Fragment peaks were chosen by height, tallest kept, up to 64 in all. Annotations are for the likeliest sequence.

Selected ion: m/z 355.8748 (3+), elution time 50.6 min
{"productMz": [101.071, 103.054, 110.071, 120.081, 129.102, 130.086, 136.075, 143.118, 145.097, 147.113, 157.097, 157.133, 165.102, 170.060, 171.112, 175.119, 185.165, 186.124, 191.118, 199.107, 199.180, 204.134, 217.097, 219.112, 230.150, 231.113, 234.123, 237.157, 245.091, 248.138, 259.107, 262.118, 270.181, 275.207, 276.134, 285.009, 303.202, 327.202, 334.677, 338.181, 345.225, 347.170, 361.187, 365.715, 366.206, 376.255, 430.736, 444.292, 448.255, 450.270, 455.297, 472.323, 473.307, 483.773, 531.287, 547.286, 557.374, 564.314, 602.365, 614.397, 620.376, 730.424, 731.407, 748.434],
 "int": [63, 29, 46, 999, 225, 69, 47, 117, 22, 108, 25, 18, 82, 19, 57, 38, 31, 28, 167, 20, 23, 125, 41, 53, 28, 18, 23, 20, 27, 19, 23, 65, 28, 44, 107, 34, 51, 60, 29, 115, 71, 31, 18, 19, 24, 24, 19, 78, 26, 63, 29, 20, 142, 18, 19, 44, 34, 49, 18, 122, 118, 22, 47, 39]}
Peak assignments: 120.081 = immonium F, 129.102 = y1-H2O, 191.118 = int(AF-CO), 473.307 = y4, 620.376 = y5, 143.118 = a2, 147.113 = y1, 276.134 = int(FQ), 130.086 = y1-NH3, 101.071 = immonium Q, 327.202 = int(PTK), 171.112 = b2, 219.112 = int(AF), 731.407 = y6-NH3, 275.207 = y2, 748.434 = y6, 347.170 = int(AFQ), 455.297 = y4-H2O, 230.150 = int(TK), 448.255 = y7^2, 366.206 = y6-NH3^2, 376.255 = y3, 730.424 = y6-H2O, 199.107 = int(PT), 237.157 = y4^2, 248.138 = int(FQ-CO), 365.715 = y6-H2O^2, 602.365 = y5-H2O, 483.773 = y8^2
Proposed peptides: {"VAFQFPTKK": "very high"}
PTMs: none; Monoisotopic mass: 1064.6019 Da; Precursor mass error: +0.7 ppm; Cleavages seen: 8 of 8; Order not shown by the fragments: none

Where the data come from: Species: Homo sapiens. Sample details: method: strong cation exchange fractionation; extract: strong cation exchange peptide fraction; fraction: SCX fraction X. Digested with trypsin. Peptide fragmentation: HCD.